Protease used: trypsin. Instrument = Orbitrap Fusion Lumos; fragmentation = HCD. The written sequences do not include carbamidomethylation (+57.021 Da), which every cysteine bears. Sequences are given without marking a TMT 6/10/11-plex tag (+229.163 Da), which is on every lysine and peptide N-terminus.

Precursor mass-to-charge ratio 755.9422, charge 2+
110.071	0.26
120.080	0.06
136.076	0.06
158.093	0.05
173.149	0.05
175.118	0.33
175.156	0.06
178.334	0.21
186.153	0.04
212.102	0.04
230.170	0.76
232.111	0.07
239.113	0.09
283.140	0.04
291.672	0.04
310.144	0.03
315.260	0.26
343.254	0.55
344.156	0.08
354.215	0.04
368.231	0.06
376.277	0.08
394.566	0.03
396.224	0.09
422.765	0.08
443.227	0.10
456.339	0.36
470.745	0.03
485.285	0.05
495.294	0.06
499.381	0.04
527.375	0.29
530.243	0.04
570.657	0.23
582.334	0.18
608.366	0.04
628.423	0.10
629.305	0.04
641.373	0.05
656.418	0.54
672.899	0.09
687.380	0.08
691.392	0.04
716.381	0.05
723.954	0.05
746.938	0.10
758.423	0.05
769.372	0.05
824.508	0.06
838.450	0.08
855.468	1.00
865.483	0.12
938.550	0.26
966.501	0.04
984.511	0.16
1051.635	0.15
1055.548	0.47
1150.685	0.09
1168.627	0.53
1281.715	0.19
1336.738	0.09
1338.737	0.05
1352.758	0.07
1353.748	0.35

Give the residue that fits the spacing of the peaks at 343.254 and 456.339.
The two peaks differ by 113.085; this matches leucine or isoleucine (L/I), residue mass 113.084.

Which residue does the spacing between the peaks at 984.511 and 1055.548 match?
For a gap of 71.037, the match is alanine (A), with residue mass 71.037.

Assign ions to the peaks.
158.093 is y1-NH3, 175.118 is y1, 230.170 is whole tag, 283.140 is internal-PAGG, 315.260 is a1, 343.254 is b1, 344.156 is y3-NH3, 396.224 is internal-PAGGL, 443.227 is y4-NH3, 456.339 is b2, 495.294 is internal-PAGGLV, 499.381 is a3, 527.375 is b3, 628.423 is a4, 656.418 is b4, 687.380 is y7, 746.938 is precursor-H2O²⁺, 824.508 is b6, 855.468 is y9, 938.550 is b8, 966.501 is y10-H2O, 984.511 is y10, 1051.635 is b9, 1055.548 is y11, 1168.627 is y12

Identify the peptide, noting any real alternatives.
{"LLAEPAGGLVGER": "confident"}

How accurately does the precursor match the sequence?
The calculated m/z equals 755.9432; accordingly, the error equals -1.3 ppm.

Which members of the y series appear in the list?
y1, y7, y9, y10, y11 and y12.